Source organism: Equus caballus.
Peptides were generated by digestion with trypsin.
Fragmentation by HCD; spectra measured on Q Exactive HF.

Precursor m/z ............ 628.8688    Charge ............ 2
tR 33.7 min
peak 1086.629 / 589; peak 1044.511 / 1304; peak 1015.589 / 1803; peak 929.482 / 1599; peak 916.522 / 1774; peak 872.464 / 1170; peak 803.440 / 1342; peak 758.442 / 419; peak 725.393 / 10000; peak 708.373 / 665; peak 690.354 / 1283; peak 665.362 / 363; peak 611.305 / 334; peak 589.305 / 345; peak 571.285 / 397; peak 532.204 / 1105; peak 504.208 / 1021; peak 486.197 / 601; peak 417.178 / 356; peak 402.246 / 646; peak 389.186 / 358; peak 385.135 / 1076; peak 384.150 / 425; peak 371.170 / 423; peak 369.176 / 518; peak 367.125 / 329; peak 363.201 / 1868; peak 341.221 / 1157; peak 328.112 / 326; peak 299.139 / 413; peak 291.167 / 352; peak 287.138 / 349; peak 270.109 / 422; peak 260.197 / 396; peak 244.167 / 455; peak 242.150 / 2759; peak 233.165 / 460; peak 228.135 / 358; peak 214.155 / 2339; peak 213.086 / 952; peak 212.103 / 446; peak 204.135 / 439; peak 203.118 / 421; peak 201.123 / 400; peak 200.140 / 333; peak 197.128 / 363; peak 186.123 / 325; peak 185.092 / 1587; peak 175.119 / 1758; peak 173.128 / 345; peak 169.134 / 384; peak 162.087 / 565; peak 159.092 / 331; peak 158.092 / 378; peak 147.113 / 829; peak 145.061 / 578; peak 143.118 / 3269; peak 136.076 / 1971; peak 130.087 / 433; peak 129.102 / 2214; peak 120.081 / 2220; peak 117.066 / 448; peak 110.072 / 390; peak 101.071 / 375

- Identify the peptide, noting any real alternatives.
  [+57.0215]-LAVLITNSNVR (fairly high, 85%)

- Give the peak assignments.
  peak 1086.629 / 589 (y10); peak 1044.511 / 1304 (unassigned); peak 1015.589 / 1803 (y9); peak 929.482 / 1599 (unassigned); peak 916.522 / 1774 (y8); peak 872.464 / 1170 (unassigned); peak 803.440 / 1342 (y7); peak 758.442 / 419 (unassigned); peak 725.393 / 10000 (unassigned); peak 708.373 / 665 (unassigned); peak 690.354 / 1283 (y6); peak 665.362 / 363 (unassigned); peak 611.305 / 334 (unassigned); peak 589.305 / 345 (y5); peak 571.285 / 397 (unassigned); peak 532.204 / 1105 (unassigned); peak 504.208 / 1021 (unassigned); peak 486.197 / 601 (unassigned); peak 417.178 / 356 (unassigned); peak 402.246 / 646 (unassigned); peak 389.186 / 358 (unassigned); peak 385.135 / 1076 (unassigned); peak 384.150 / 425 (unassigned); peak 371.170 / 423 (unassigned); peak 369.176 / 518 (unassigned); peak 367.125 / 329 (unassigned); peak 363.201 / 1868 (unassigned); peak 341.221 / 1157 (b3); peak 328.112 / 326 (unassigned); peak 299.139 / 413 (unassigned); peak 291.167 / 352 (unassigned); peak 287.138 / 349 (unassigned); peak 270.109 / 422 (unassigned); peak 260.197 / 396 (unassigned); peak 244.167 / 455 (unassigned); peak 242.150 / 2759 (b2); peak 233.165 / 460 (unassigned); peak 228.135 / 358 (unassigned); peak 214.155 / 2339 (a2); peak 213.086 / 952 (unassigned); peak 212.103 / 446 (unassigned); peak 204.135 / 439 (unassigned); peak 203.118 / 421 (unassigned); peak 201.123 / 400 (unassigned); peak 200.140 / 333 (unassigned); peak 197.128 / 363 (unassigned); peak 186.123 / 325 (unassigned); peak 185.092 / 1587 (unassigned); peak 175.119 / 1758 (y1); peak 173.128 / 345 (unassigned); peak 169.134 / 384 (unassigned); peak 162.087 / 565 (unassigned); peak 159.092 / 331 (unassigned); peak 158.092 / 378 (y1-NH3); peak 147.113 / 829 (unassigned); peak 145.061 / 578 (unassigned); peak 143.118 / 3269 (a1); peak 136.076 / 1971 (unassigned); peak 130.087 / 433 (unassigned); peak 129.102 / 2214 (unassigned); peak 120.081 / 2220 (unassigned); peak 117.066 / 448 (unassigned); peak 110.072 / 390 (unassigned); peak 101.071 / 375 (unassigned)

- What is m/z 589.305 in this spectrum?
  Ion: y5. m/z: 589.305. Corresponds to the last 5 residues (NSNVR), charge 1+.

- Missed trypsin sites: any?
  No site was missed.

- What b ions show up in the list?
  b2 and b3.

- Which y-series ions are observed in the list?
  y1, y5, y6, y7, y8, y9 and y10.